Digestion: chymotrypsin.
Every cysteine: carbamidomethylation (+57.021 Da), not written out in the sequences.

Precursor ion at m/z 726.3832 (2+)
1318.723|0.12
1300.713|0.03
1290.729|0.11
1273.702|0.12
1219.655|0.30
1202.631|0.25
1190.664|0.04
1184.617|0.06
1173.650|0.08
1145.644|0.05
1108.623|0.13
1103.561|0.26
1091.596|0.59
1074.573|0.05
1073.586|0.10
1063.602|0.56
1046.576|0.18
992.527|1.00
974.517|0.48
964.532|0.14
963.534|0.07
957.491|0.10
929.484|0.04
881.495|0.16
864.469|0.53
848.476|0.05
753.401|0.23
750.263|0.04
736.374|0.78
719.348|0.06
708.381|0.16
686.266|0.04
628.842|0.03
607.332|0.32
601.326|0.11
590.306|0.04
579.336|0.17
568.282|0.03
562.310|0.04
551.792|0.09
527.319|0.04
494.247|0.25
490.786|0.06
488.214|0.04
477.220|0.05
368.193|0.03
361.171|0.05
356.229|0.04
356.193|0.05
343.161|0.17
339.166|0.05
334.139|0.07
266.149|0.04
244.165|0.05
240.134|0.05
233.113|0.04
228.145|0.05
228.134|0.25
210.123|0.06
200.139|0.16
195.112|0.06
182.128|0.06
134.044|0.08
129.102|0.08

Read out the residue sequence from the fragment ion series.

The precursor ion (m/z 726.3832, charge 2+) has a neutral mass of 1450.752 Da.

y ions read from the C-terminal end; the starting point is water plus a proton (19.018):
y1 134.044: +115.026 = D
y2 233.113: +99.069 = V
y3 361.171: +128.058 = Q
Gap between the last y ion and the whole peptide (MH+): 1090.59 = a stretch of undetermined residues

b series, N-terminal residue first, counted from a proton (1.007):
b2 228.145: +227.138 = a gap, perhaps A + R, or L/I + N, or Q + V
b4 494.247: +266.102 = a gap, perhaps E + H
b5 607.332: +113.085 = L/I
b6 736.374: +129.042 = E
b7 864.469: +128.095 = K
b8 992.527: +128.058 = Q
b9 1091.596: +99.069 = V
b10 1219.655: +128.059 = Q
b11 1318.723: +99.068 = V
Gap between the last b ion and the whole peptide (MH+, less water): 115.03 = D

What the steps support is {227.138}{266.102}LEKQVQVD; they leave the rest open. I and L are not distinguished.

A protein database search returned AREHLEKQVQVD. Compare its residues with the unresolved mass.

AR weighs 227.138, for the gap of 227.138.
EH weighs 266.102, for the gap of 266.102.
Whole peptide: calculated 1450.753 Da, measured 1450.752.

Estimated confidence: almost certain, 99%
What each peak is: 134.044 (y1), 233.113 (y2), 361.171 (y3), 228.145 (b2), 494.247 (b4), 607.332 (b5), 736.374 (b6), 864.469 (b7), 992.527 (b8), 1091.596 (b9), 1219.655 (b10), 1318.723 (b11), 343.161 (y3-H2O), 477.220 (b4-NH3), 590.306 (b5-NH3), 719.348 (b6-NH3), 974.517 (b8-H2O), 1073.586 (b9-H2O), 1074.573 (b9-NH3), 1202.631 (b10-NH3), 601.326 (b10-H2O^2+), 1300.713 (b11-H2O), 579.336 (a5), 708.381 (a6), 964.532 (a8), 1063.602 (a9), 1290.729 (a11), 200.139 (int. QV-CO), 228.134 (int. QV), 356.193 (int. QVQ), 356.229 (int. KQV)